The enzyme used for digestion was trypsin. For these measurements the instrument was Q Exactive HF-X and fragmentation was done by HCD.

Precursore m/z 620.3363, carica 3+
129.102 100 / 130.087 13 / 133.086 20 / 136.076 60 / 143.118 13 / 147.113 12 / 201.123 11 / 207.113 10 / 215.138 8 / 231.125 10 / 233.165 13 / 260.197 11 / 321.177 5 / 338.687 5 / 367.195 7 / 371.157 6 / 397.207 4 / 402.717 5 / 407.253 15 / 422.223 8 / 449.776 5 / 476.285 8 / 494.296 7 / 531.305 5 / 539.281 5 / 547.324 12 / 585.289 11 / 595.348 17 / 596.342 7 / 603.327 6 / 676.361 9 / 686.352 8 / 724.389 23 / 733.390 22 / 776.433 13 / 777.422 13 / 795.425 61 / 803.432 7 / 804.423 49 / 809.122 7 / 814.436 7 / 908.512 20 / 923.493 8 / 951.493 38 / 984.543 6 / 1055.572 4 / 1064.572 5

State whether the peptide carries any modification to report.
No modifications to list.

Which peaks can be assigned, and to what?
147.113: y1 +K; 260.197: y2 +L; 494.296: y4 +SF; 595.348: y5 +T; 724.389: y6 +E; 795.425: y7 +A; 908.512: y8 +L; 1055.572: y9 +F; 476.285: b5; 547.324: b6 +A; 676.361: b7 +E; 733.390: b8 +G; 804.423: b9 +A; 951.493: b10 +F; 1064.572: b11 +L; 129.102: y1-H2O; 130.087: y1-NH3; 777.422: y7-H2O; 776.433: a9; 923.493: a10; 539.281: PLAEGA internal

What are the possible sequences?
PPAPLAEGAFLAETSFLK (0.99)

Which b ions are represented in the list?
b5, b6, b7, b8, b9, b10 and b11.